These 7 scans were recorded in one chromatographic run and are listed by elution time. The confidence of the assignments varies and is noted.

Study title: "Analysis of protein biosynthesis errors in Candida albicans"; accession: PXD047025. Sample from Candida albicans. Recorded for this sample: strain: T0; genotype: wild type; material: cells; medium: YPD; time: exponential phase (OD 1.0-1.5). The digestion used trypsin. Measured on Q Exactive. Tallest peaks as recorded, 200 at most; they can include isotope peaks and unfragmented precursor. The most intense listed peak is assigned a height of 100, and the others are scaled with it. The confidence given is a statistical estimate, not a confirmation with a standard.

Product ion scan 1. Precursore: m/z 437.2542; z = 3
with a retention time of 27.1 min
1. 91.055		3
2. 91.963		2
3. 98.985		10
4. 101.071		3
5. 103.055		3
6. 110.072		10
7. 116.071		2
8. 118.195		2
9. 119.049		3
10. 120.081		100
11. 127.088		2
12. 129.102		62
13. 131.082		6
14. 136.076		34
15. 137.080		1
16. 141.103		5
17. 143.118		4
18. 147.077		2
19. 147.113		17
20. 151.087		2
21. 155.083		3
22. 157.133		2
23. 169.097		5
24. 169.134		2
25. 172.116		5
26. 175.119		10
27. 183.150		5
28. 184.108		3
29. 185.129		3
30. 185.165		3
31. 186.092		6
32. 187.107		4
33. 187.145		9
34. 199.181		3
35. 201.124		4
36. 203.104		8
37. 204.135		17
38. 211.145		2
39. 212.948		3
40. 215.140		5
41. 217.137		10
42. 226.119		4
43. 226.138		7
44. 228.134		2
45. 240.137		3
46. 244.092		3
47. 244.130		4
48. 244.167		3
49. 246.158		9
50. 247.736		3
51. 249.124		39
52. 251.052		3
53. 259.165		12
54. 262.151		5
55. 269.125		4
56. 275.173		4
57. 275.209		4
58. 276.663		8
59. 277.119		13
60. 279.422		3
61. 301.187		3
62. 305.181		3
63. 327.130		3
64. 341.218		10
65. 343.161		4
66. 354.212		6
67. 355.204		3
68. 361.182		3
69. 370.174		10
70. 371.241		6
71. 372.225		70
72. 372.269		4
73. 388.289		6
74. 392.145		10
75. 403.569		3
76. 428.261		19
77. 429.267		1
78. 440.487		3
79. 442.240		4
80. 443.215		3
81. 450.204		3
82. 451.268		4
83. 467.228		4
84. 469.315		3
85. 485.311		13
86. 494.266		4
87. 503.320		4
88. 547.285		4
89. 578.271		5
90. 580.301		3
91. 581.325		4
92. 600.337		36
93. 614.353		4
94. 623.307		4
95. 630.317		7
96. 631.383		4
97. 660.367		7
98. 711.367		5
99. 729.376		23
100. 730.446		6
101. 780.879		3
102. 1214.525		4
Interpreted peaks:
y1 +K: 147.113
y2 +K: 275.209
y3 +I: 388.289
y4 +D: 503.320
y5 +Q: 631.383
y6 +V: 730.446
b4: 370.174
b5 +P: 467.228
b6 +I: 580.301
y1-H2O: 129.102
y4-H2O: 485.311
y5-NH3: 614.353
b5-NH3: 450.204
a3: 228.134
imm(Q): 101.071
Call: TPGNPIVQDIKK
Probability correct: 0.90
Error: +0.5 ppm; Bond coverage: 8 of 11; Neutral mass: 1308.741 Da

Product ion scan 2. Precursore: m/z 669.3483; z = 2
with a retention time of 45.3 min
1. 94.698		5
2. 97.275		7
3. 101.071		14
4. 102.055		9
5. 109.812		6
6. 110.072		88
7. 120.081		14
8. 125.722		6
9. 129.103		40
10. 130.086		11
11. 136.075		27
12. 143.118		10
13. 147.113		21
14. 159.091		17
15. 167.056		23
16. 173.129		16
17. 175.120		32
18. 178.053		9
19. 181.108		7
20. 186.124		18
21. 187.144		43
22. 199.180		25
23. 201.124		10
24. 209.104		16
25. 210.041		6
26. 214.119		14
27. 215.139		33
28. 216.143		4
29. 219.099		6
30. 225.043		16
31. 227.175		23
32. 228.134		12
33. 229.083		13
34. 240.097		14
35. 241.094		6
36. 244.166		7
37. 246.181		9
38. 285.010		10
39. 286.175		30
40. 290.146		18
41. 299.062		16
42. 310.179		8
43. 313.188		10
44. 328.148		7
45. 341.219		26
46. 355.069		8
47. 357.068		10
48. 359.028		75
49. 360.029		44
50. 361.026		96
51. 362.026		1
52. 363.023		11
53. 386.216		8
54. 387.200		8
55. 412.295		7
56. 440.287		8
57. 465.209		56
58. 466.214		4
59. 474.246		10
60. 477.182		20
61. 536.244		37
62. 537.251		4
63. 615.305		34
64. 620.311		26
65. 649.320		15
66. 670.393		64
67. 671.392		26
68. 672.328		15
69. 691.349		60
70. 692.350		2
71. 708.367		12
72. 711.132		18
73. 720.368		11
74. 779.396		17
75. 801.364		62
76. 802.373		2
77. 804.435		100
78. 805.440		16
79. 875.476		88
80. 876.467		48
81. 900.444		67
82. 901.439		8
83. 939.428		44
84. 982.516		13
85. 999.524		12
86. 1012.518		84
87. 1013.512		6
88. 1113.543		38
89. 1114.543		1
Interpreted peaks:
y1 +K: 147.113
y8: 708.367
y9 +A: 779.396
y10 +C[+57.0215]: 939.428
b2 +TI: 215.139
b3 +A: 286.175
y1-H2O: 129.103
y1-NH3: 130.086
a2: 187.144
imm(F): 120.081
b2 13C: 216.143
Call: TIAIC[+57.0215]AGSGGGVFK
Probability correct: 0.90
Error: +0.8 ppm; Bond coverage: 6 of 13; Neutral mass: 1336.682 Da

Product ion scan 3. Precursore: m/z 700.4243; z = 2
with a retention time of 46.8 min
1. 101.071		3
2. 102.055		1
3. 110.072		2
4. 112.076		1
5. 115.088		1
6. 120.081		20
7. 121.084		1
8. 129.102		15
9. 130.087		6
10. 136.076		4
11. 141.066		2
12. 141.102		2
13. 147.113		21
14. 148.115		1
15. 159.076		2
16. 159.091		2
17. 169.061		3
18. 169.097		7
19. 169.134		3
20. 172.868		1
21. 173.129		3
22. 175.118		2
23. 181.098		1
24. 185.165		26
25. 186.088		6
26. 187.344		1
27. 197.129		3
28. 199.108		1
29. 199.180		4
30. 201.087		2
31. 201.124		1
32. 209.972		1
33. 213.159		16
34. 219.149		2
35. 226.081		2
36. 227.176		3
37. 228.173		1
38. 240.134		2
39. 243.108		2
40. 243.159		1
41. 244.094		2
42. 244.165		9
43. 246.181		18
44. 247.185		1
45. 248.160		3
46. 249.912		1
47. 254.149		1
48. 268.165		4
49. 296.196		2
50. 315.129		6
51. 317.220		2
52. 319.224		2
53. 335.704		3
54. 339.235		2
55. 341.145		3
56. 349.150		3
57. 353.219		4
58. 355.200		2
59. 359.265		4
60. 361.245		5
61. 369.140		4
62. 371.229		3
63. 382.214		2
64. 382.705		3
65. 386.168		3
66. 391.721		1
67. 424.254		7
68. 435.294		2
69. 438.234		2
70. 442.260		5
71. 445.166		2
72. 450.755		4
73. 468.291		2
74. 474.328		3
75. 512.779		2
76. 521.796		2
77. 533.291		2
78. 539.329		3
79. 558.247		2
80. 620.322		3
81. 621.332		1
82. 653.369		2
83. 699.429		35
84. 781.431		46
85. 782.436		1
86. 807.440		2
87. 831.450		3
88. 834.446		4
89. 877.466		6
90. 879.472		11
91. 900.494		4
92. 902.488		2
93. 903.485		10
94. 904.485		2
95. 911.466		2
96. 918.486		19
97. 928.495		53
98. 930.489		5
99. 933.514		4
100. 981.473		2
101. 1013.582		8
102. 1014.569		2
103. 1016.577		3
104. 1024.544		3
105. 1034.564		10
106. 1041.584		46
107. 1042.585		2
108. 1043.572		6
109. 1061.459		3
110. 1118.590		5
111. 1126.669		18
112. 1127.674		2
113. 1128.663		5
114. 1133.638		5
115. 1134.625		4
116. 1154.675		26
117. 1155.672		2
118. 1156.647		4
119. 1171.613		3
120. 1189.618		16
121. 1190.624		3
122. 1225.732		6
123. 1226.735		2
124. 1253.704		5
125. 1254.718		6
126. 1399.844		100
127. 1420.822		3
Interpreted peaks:
y1 +K: 147.113
y2 +V: 246.181
y3 +I: 359.265
b4: 468.291
b5 +A: 539.329
b6 +N: 653.369
b7 +Q: 781.431
b8 +F: 928.495
b9 +L: 1041.584
b10 +I: 1154.675
y1-H2O: 129.102
y1-NH3: 130.087
y11-H2O: 1225.732
b7-H2O(2+): 382.214
b7-NH3(2+): 382.705
b8-NH3: 911.466
b9-NH3(2+): 512.779
a9: 1013.582
a10: 1126.669
prec: 1399.844
imm(Q): 101.071
imm(F): 120.081
imm(F) 13C: 121.084
y1 13C: 148.115
y2 13C: 247.185
b7 13C: 782.436
b9 13C: 1042.585
a10 13C: 1127.674
b10 13C: 1155.672
y11-H2O 13C: 1226.735
Call: RPTLANQFLIVK
Probability correct: 0.99
Error: -0.5 ppm; Bond coverage: 8 of 11; Neutral mass: 1398.834 Da
Further peaks fit a co-eluting peptide: LVASLSNQDILTK/2 at m/z 701.40, with b2 213.159, y2 248.160, y3 361.245, b4 371.229, y4 474.328, y7 831.450, y8 918.486

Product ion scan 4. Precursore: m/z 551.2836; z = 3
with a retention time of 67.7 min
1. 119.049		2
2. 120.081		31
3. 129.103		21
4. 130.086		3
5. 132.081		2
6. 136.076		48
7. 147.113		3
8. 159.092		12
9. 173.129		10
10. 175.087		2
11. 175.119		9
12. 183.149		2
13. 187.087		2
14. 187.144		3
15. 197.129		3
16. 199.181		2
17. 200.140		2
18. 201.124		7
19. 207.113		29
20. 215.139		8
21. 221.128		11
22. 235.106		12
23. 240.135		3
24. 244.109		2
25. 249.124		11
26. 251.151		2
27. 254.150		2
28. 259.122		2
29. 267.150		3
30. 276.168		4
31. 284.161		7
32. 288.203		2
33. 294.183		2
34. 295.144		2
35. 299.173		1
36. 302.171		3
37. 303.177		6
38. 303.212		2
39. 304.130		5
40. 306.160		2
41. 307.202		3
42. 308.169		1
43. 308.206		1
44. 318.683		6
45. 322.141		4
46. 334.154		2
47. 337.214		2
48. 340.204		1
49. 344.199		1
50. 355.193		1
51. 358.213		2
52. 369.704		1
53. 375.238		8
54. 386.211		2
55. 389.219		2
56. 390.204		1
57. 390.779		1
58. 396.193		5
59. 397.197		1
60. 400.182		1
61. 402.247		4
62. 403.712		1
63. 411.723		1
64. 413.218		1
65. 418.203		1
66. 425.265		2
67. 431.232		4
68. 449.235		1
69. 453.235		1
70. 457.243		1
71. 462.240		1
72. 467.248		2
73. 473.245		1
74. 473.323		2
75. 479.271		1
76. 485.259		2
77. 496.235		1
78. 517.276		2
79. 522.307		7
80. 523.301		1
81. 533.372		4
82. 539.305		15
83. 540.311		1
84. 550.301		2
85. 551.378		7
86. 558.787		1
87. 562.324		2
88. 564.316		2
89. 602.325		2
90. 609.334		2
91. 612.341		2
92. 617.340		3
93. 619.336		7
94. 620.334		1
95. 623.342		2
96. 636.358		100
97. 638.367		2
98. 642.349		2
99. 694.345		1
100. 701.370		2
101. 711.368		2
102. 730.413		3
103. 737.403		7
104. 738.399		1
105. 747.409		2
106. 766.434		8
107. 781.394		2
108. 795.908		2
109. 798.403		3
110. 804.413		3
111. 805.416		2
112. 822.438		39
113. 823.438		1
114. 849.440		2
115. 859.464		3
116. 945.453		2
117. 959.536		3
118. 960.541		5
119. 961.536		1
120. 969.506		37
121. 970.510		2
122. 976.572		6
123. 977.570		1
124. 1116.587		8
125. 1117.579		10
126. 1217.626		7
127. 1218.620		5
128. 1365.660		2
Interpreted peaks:
y1 +R: 175.119
y2 +Q: 303.177
y3 +V: 402.247
y4 +H: 539.305
y5 +P: 636.358
y5(2+): 318.683
y6 +W: 822.438
y6(2+): 411.723
y7 +F: 969.506
y7(2+): 485.259
y8(2+) +F: 558.787
y9 +T: 1217.626
b2 +YA: 235.106
b3 +S: 322.141
y5-NH3: 619.336
b3-H2O: 304.130
a2: 207.113
int. SL-CO: 173.129
int. LT-CO: 187.144
int. LT-H2O: 197.129
int. SL: 201.124
int. LT: 215.139
int. TF-CO: 221.128
int. TF: 249.124
int. FF-CO: 267.150
int. SLT-H2O: 284.161
int. FF: 295.144
int. SLT: 302.171
int. FW-CO: 306.160
int. FW: 334.154
int. TFF: 396.193
imm(F): 120.081
imm(Y): 136.076
imm(W): 159.092
int. TFF 13C: 397.197
y4 13C: 540.311
y5-NH3 13C: 620.334
y6 13C: 823.438
y7 13C: 970.510
y9 13C: 1218.620
Call: YASLTFFWPHVQR
Probability correct: 0.99
Error: -1.0 ppm; Bond coverage: 11 of 12; Neutral mass: 1650.829 Da

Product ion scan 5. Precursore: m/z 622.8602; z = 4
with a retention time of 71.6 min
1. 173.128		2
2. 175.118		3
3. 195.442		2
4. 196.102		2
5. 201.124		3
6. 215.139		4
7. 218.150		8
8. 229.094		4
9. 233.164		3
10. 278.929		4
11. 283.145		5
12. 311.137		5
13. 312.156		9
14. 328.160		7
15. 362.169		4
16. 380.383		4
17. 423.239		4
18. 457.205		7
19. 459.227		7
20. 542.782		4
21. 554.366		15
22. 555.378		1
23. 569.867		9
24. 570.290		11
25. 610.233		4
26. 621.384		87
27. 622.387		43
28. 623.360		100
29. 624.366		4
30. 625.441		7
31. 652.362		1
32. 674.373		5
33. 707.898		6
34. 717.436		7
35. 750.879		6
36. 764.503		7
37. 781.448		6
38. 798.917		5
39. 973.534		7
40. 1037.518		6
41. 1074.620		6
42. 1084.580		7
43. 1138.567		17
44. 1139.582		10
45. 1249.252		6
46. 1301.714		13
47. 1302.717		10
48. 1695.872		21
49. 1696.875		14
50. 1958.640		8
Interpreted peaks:
y6: 674.373
y9 +ALD: 973.534
y12 +TVQ: 1301.714
y13(2+) +I: 707.898
b6: 554.366
b8 +PL: 764.503
b10 +YF: 1074.620
b22(3+): 781.448
y10-NH3: 1084.580
y10-NH3(2+): 542.782
b5-H2O(2+): 233.164
y12 13C: 1302.717
Call: AKLVAAPLYFITVQALDKNEGVK
Probability correct: 0.90
Error: +0.6 ppm; Bond coverage: 7 of 22; Neutral mass: 2487.412 Da
Further peaks fit a co-eluting peptide: NNVELILPVDFVTADKFDKDAK/4 at m/z 623.58, with y2 218.150, b2 229.094, b3 328.160, b4 457.205, b5 570.290, y10 1138.567

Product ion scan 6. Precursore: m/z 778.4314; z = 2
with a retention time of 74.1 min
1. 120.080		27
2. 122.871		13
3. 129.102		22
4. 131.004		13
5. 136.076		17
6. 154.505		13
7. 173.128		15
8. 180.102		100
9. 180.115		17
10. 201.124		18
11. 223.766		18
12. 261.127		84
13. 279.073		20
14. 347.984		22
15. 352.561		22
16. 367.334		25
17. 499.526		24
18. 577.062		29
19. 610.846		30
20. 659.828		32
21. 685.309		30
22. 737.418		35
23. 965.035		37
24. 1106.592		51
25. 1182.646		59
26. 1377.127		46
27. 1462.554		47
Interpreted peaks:
y6: 737.418
y10: 1182.646
b2 +IM[+15.9949]: 261.127
y1-H2O: 129.102
imm(F): 120.080
imm(Y): 136.076
Call: IM[+15.9949]LFALNTYNIVK
Probability correct: 0.90
Error: +0.2 ppm; Bond coverage: 3 of 12; Neutral mass: 1554.848 Da

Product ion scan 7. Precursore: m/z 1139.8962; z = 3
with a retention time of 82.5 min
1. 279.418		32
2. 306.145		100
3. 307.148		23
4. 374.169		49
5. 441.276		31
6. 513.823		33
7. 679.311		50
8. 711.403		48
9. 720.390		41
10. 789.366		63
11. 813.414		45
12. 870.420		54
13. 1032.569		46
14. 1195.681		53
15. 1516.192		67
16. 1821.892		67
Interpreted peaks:
y2 +TW: 306.145
y5 +PFE: 679.311
b6: 711.403
b10: 1195.681
b18(2+): 1032.569
int. PFE: 374.169
y2 13C: 307.148
Call: VIQEQLKNELNEADQVVISETDKDPFETW
Probability correct: 0.60
Neutral mass: 3416.667 Da